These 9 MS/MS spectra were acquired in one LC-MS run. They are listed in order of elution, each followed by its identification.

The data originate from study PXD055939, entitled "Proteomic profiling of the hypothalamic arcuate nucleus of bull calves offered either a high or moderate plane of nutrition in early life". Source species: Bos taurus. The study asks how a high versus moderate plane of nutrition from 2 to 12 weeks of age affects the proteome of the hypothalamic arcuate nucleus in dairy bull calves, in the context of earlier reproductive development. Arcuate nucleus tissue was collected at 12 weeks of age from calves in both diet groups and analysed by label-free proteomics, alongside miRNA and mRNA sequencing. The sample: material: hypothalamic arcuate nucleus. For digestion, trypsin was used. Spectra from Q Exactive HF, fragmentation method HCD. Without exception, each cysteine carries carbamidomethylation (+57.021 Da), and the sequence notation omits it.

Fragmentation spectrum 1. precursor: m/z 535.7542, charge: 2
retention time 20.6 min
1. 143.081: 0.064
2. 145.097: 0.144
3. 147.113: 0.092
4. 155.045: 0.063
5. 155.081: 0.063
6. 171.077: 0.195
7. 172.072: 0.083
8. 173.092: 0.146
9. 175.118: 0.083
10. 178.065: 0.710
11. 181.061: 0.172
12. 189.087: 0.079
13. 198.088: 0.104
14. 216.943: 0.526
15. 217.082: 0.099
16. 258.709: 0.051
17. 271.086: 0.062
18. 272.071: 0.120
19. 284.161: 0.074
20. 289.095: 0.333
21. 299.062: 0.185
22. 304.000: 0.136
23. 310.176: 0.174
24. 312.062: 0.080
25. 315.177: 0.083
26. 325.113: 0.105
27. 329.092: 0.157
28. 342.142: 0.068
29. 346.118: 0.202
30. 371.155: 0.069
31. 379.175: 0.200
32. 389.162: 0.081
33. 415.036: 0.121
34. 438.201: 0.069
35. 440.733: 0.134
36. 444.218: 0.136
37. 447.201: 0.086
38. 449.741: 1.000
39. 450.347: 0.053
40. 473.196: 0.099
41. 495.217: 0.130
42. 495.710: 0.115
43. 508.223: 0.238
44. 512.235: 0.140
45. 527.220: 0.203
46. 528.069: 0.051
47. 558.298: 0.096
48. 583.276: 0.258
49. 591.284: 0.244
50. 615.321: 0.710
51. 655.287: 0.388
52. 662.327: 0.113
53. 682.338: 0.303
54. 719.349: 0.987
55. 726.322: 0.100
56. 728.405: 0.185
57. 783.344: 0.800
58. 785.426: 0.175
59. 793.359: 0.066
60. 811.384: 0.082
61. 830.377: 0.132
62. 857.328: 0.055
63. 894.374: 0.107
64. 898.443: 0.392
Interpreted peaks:
mz,ion
147.11,y1
310.18,y2
512.24,y4
583.28,y5
682.34,y6
811.38,y7
173.09,b2
389.16,b4
155.08,b2-H2O
371.16,b4-H2O
145.10,a2
Proposed peptide: ATSEVASDYK
Assignment confidence: 0.90
PTMs: none
Calculated mass: 1069.4928 Da
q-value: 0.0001
Taxon: Bos taurus
Stretches of unproven order: A1-T2, S7-D8
Another precursor seems to contribute: CQGAFEGM(ox)R, charge 2, m/z 536.22; its peaks: y1 175.12, b2 289.10, b3 346.12, y3 379.18, y5 655.29, y6 726.32, y7 783.34

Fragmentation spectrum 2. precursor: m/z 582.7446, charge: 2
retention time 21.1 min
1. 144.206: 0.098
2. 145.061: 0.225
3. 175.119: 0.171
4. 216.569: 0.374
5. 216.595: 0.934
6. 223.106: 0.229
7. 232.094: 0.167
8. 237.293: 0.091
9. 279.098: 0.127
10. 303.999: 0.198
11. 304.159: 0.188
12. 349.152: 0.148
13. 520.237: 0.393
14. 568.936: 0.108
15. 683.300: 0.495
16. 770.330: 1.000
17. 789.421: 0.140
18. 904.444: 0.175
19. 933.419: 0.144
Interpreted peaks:
mz,ion
175.12,y1
304.16,y2
520.24,y4
683.30,y5
770.33,y6
145.06,b2
232.09,b3
Proposed peptide: SGSYSYSEER
Assignment confidence: 0.99
PTMs: none
Calculated mass: 1163.4731 Da
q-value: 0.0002
Taxon: Bos taurus
Stretches of unproven order: S1-G2, S7-E8

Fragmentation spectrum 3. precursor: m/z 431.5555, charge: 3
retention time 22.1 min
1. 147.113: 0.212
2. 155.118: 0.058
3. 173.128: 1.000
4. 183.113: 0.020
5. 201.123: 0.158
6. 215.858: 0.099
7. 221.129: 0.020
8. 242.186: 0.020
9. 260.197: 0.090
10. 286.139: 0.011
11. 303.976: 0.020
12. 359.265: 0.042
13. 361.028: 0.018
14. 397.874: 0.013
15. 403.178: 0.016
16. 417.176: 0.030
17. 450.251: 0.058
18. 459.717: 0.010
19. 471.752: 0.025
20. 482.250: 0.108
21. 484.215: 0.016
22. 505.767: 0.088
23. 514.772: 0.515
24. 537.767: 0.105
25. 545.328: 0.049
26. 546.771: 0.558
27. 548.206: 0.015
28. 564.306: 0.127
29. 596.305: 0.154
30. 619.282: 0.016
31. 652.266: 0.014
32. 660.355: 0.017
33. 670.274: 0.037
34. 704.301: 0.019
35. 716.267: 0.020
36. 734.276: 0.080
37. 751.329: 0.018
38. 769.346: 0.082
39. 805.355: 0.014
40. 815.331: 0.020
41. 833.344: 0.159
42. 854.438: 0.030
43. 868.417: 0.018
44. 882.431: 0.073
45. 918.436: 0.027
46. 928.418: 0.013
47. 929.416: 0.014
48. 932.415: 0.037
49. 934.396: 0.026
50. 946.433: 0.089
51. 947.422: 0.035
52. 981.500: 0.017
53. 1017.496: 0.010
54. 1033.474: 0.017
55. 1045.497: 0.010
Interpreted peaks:
mz,ion
147.11,y1
260.20,y2
359.27,y3
545.33,y5
660.36,y6
482.25,y8++
546.77,y9++
596.31,y10++
397.87,y10+++
201.12,b2
805.36,b7
403.18,b7++
934.40,b8
242.19,y2-H2O
450.25,y8-CH4SO++
514.77,y9-CH4SO++
537.77,y9-H2O++
564.31,y10-CH4SO++
183.11,b2-H2O
173.13,a2
286.14,internal GEV
Proposed peptide: TVEM(ox)RDGEVIK
Assignment confidence: 0.99
PTMs: oxidation on M4
Calculated mass: 1291.6442 Da
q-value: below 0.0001
Taxon: Bos taurus
Stretches of unproven order: M4-R5

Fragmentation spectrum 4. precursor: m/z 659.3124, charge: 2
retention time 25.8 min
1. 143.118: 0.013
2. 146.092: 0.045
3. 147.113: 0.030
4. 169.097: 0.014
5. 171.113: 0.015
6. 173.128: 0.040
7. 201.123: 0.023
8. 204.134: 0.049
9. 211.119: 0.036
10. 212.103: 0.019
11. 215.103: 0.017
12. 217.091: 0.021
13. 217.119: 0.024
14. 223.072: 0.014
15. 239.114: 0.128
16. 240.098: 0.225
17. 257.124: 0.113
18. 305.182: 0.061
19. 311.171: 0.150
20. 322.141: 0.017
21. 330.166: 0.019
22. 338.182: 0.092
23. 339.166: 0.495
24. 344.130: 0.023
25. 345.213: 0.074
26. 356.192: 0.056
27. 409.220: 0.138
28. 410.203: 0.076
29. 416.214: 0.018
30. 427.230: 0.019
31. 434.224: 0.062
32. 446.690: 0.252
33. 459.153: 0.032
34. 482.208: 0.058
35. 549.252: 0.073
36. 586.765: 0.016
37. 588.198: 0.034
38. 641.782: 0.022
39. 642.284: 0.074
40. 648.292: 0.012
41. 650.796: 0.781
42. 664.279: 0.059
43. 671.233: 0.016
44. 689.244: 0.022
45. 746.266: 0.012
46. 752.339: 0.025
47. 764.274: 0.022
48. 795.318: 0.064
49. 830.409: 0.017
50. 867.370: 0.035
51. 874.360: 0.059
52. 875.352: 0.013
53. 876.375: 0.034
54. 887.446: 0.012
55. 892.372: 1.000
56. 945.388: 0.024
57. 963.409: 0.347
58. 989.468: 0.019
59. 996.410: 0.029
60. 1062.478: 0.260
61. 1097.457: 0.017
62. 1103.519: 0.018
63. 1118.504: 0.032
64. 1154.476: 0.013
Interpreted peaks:
mz,ion
147.11,y1
345.21,y3
887.45,y8
1103.52,y10
215.10,b2
1154.48,b11-NH3
650.80,prec-NH3++
Proposed peptide: VDSEEENGIPTK
Assignment confidence: 0.90
PTMs: none
Calculated mass: 1316.6096 Da
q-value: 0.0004
Taxon: Bos taurus
Stretches of unproven order: V1-D2, S3-E4, E5-I9, P10-T11
Another precursor seems to contribute: QQVAPMDDETGK, charge 2, m/z 659.80; its peaks: y2 204.13, b2 257.12, y3 305.18, b3 356.19, b4 427.23, y4 434.22, y5 549.25, y6 664.28, y7 795.32, y8 892.37, y9 963.41, y10 1062.48

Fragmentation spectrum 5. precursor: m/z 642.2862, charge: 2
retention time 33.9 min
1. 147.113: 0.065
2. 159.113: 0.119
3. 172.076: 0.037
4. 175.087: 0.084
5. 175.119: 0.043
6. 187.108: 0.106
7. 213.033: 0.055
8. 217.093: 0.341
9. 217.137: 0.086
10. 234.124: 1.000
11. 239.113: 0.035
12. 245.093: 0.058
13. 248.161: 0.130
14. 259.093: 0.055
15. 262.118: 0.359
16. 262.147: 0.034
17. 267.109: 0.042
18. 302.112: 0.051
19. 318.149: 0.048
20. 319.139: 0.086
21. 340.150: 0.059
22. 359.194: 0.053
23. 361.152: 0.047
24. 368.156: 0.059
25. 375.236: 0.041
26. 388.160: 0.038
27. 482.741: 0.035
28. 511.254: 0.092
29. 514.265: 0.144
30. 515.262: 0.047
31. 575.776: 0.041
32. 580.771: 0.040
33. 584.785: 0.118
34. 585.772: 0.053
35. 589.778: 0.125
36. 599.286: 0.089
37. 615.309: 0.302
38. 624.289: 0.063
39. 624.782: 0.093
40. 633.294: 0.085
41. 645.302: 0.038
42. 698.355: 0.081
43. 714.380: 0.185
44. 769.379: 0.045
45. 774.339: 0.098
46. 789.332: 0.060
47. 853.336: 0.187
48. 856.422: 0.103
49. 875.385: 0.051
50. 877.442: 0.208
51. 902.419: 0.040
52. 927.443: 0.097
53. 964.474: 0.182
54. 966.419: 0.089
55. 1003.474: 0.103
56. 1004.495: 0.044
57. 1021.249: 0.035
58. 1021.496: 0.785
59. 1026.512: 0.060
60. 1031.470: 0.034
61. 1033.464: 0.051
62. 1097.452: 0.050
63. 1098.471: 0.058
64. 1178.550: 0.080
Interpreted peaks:
mz,ion
175.12,y1
853.34,y7
966.42,y8
1097.45,y9
187.11,b2
318.15,b3
789.33,y7-CH4SO
902.42,y8-CH4SO
1033.46,y9-CH4SO
159.11,a2
Proposed peptide: SVMIDEDM(ox)TAR
Assignment confidence: 0.90
PTMs: oxidation on M8
Calculated mass: 1282.5533 Da
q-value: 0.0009
Taxon: Bos taurus
Stretches of unproven order: S1-V2, D5-A10
Another precursor seems to contribute: NFGSYVTHETK, charge 2, m/z 641.81; its peaks: y1 147.11, y2 248.16, b2 262.12, b3 319.14, y4 514.27, y5 615.31, y6 714.38, y7 877.44, y8 964.47, y9 1021.50

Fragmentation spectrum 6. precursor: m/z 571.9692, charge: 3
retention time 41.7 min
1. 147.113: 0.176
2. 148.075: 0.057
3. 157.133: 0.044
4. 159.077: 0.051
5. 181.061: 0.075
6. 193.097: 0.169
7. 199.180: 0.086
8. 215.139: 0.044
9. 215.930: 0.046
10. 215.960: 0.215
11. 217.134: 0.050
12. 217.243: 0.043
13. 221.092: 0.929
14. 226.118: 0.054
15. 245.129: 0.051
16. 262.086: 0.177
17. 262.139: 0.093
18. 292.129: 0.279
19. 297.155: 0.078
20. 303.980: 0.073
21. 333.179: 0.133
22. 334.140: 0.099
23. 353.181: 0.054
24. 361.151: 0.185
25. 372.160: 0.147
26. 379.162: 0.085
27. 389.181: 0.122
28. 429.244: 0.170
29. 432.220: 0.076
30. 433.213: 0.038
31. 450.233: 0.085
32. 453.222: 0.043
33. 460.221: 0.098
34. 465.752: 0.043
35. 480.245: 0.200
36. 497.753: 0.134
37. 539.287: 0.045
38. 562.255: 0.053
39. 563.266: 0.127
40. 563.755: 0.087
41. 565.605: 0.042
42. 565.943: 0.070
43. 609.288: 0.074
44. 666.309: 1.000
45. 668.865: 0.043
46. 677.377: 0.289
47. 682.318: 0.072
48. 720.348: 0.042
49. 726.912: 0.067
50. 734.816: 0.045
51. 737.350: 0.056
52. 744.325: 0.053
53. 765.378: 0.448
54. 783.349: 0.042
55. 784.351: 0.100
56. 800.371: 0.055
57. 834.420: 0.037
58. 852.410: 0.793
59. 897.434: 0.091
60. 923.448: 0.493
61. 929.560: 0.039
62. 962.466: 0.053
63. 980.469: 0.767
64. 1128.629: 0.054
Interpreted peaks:
mz,ion
147.11,y1
333.18,y3
929.56,y8
1128.63,y10
677.38,y12++
726.91,y13++
262.09,b2
361.15,b3
668.87,y12-NH3++
297.16,b3-CH4SO
980.47,b9-NH3
Proposed peptide: NM(ox)VPQQALVVREGEK
Assignment confidence: 0.90
PTMs: oxidation on M2
Calculated mass: 1712.8880 Da
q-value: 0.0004
Taxon: Bos taurus
Stretches of unproven order: N1-M2, P4-Q5, Q6-A7, L8-E12, G13-E14
Another precursor seems to contribute: YGASVGEFADK, charge 2, m/z 572.27; its peaks: b2 221.09, y2 262.14, b3 292.13, b4 379.16, y4 480.25, y5 609.29, y6 666.31, y7 765.38, y8 852.41, y9 923.45

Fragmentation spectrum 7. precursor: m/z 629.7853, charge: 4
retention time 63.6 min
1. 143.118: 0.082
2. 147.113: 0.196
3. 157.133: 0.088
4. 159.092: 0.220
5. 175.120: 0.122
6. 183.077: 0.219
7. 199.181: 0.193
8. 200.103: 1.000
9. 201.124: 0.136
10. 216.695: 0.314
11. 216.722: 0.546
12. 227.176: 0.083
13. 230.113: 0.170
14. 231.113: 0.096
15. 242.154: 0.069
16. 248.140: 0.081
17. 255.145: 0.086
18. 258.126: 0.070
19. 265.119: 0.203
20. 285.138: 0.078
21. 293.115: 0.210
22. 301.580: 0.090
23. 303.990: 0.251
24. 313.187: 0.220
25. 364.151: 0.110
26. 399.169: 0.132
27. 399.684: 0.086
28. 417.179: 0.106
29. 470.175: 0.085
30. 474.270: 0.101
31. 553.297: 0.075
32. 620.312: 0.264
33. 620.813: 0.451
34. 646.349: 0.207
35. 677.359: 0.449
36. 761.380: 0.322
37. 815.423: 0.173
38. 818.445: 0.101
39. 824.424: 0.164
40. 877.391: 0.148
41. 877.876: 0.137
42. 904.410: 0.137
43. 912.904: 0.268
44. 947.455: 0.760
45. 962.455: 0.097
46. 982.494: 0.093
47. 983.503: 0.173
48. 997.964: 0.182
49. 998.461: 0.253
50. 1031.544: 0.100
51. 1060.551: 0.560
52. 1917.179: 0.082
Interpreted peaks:
mz,ion
147.11,y1
877.39,y14++
912.90,y15++
962.46,y16++
997.96,y17++
230.11,b2
904.41,y15-NH3++
159.09,imm(W)
998.46,y17++ isotope
Proposed peptide: TQYEAVASSNMHEAEEWYRSK
Assignment confidence: 0.90
PTMs: none
Calculated mass: 2515.1074 Da
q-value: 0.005
Taxon: Bos taurus
Stretches of unproven order: T1-Q2, Y3-E4, S8-S20
Another precursor seems to contribute: AQIWDTAGLER, charge 2, m/z 630.32; its peaks: y1 175.12, b2 200.10, b3 313.19, y4 474.27, y7 761.38, y9 1060.55

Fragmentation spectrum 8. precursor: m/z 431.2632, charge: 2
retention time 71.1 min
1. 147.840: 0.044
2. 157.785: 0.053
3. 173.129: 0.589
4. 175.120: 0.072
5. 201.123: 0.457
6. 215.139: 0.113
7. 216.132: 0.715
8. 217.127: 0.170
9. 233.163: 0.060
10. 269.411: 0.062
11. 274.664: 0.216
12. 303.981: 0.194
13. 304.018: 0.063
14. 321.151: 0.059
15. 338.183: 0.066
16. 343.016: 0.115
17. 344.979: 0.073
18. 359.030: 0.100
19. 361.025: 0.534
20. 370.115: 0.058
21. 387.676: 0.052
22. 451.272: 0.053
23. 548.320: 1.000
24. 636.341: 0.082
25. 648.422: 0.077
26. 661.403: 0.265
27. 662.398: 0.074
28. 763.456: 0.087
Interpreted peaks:
mz,ion
175.12,y1
338.18,y2
548.32,y4
274.66,y4++
661.40,y5
201.12,b2
173.13,a2
Proposed peptide: SLLPLYR
Assignment confidence: 0.98
PTMs: none
Calculated mass: 860.5120 Da
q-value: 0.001
Taxon: Bos taurus
Stretches of unproven order: S1-L2, P4-L5

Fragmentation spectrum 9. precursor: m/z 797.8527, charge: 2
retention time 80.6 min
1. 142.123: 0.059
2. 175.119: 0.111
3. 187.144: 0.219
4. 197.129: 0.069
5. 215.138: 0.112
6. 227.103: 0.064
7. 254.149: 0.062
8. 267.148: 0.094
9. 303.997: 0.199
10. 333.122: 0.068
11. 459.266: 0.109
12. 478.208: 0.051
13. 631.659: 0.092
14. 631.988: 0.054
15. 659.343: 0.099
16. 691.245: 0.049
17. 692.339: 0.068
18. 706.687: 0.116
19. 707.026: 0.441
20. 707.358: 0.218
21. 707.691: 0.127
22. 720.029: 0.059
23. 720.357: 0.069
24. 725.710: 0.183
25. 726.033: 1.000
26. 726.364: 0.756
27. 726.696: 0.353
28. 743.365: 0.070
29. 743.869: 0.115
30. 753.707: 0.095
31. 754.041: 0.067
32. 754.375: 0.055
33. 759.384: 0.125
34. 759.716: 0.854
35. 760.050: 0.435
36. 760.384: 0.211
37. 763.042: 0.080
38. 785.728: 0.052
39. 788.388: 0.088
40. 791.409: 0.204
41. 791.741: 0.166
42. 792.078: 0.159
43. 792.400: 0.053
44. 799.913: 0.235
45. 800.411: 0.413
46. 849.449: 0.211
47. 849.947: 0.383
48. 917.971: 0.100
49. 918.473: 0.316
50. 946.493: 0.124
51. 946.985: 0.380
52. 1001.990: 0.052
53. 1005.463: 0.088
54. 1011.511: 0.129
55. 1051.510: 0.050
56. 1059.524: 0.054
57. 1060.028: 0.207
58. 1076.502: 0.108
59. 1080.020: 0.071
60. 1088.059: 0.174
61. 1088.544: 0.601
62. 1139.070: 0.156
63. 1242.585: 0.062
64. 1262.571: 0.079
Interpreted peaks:
mz,ion
175.12,y1
1005.46,y8
1076.50,y9
1262.57,y10
333.12,b3
Proposed peptide: GQM(ox)WASDWAEELR
Assignment confidence: 0.90
PTMs: oxidation on M3
Calculated mass: 1593.6882 Da
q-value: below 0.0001
Taxon: Bos taurus
Stretches of unproven order: G1-M3, S6-L12